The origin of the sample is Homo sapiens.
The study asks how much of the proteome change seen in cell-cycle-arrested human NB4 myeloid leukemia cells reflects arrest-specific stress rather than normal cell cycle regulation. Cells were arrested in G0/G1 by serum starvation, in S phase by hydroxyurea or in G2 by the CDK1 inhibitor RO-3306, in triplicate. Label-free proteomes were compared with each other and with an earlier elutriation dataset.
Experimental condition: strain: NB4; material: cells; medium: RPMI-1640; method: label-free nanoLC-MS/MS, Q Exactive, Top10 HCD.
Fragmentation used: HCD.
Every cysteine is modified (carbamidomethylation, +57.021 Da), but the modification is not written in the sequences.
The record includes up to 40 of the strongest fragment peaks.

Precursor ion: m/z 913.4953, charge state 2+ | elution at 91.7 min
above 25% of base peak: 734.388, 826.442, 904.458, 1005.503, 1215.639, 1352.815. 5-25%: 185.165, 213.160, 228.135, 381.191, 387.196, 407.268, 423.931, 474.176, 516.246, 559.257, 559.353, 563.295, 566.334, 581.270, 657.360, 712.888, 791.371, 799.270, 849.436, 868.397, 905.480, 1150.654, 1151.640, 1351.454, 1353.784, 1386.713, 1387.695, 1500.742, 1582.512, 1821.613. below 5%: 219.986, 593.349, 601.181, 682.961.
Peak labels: [(185.17, "a2"), (213.16, "b2"), (228.14, "internal-IN"), (387.20, "y3"), (516.25, "y4"), (593.35, "b6-H2O"), (791.37, "y6"), (904.46, "y7"), (1005.50, "y8"), (1215.64, "y10"), (1386.71, "y12"), (1500.74, "y13")]
Call: LVINGNPITIFQERDP (confident)
Formula: C82H132N22O25 | Monoisotopic mass: 1824.9734 Da | Mass error: +1.5 ppm | Protein: Glyceraldehyde-3-phosphate dehydrogenase (GAPDH, P04406) | Precursor neutral mass: 1824.976 Da | Order taken from the database: L1-V2, G5-N6, P7-I8, F11-Q12, R14-P16